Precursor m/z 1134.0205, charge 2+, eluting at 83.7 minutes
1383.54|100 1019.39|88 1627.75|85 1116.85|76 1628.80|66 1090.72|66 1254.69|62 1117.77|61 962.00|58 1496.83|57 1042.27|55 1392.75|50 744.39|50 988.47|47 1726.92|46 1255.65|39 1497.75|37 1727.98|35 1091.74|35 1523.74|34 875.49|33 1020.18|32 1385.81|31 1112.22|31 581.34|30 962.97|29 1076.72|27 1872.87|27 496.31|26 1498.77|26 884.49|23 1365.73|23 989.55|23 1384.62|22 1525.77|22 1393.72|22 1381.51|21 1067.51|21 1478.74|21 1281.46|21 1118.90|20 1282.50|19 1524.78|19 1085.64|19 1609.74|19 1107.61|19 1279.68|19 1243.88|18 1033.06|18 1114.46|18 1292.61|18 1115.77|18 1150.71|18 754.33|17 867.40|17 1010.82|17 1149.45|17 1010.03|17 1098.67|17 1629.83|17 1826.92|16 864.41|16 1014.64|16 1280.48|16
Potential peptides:
1. DDNPVVMLEHELMYGETFK [0.99]
Modifications: none | Intensity explained: 59% | Protein's organism: Trypanosoma brucei | Order taken from the database: P4-V5, G15-E16, T17-K19
Matched peaks:
581.34  y5
744.39  y6
754.33  b7-NH3
867.40  b8-NH3
875.49  y7
884.49  b8
962.00  y16^2
988.47  y8
989.55  y8+i
1010.03  y17-H2O^2
1019.39  y17^2
1076.72  y18^2
1150.71  b10
1254.69  y10
1255.65  y10+i
1279.68  b11
1365.73  y11-H2O
1383.54  y11
1384.62  y11+i
1392.75  b12
1393.72  b12+i
1478.74  y12-H2O
1496.83  y12
1497.75  y12+i
1523.74  b13
1524.78  b13+i
1609.74  y13-H2O
1627.75  y13
1628.80  y13+i
1726.92  y14
1727.98  y14+i
1872.87  b16

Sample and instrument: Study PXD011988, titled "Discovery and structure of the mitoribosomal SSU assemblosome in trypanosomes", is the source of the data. Species: Trypanosoma brucei brucei TREU927. Affinity-purified small subunit assembly intermediate of the Trypanosoma brucei mitochondrial ribosome was analysed by LC-MS/MS to inventory mitoribosomal proteins and maturation factors. The inventory supported a cryo-EM structure. No comparison groups are designed. Reduction (TCEP), alkylation (iodoacetamide), Lys-C and trypsin digestion, Sep-Pak tC18 cleanup; LC-MS/MS on LTQ Orbitrap Elite, 120,000 resolution MS1, ion trap fragmentation. The sample: strain: TREU927; material: affinity-purified mitoribosomal small subunit assembly intermediate. The enzyme used for digestion was trypsin. Acquisition instrument: LTQ Orbitrap Elite. Low-resolution MS/MS; allow 0.5 m/z on fragment masses.